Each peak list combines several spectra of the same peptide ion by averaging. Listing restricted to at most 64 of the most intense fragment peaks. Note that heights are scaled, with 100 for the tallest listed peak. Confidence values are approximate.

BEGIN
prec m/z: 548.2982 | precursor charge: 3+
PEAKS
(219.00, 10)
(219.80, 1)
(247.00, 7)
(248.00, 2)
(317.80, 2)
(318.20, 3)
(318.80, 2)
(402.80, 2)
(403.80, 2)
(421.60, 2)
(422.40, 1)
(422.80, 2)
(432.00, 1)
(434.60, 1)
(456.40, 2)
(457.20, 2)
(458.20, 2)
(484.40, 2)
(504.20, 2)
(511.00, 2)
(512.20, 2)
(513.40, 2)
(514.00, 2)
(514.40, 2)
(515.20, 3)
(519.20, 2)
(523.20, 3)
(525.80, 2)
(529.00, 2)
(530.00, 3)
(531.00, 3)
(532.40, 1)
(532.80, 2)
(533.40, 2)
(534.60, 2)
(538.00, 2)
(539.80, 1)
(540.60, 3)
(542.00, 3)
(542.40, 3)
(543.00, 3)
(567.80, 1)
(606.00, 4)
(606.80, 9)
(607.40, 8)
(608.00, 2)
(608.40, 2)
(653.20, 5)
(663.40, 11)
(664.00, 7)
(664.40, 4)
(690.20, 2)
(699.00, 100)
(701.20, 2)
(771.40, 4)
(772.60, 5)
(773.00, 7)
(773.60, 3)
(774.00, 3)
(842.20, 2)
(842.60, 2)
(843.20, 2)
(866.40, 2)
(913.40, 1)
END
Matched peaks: 842.20 (y8); 421.60 (y8++); 606.80 (y12++); 663.40 (y13++ +I); 699.00 (y14++ +A); 247.00 (b2 +VF); 318.20 (b3 +A); 219.00 (a2)
Best hit: VFAIDALASSHPLSSK [confident]
Elemental formula: C74H119N19O23
Monoisotopic mass: 1641.8726 Da
Intensity explained: 51%
Bond coverage: 4 of 15
Stretches of unproven order: V1-F2, D5-A8, S9-K16

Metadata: The sample was taken from Danio rerio. The fragmentation method was CID. The fragment scans are low resolution (about ±0.5 m/z).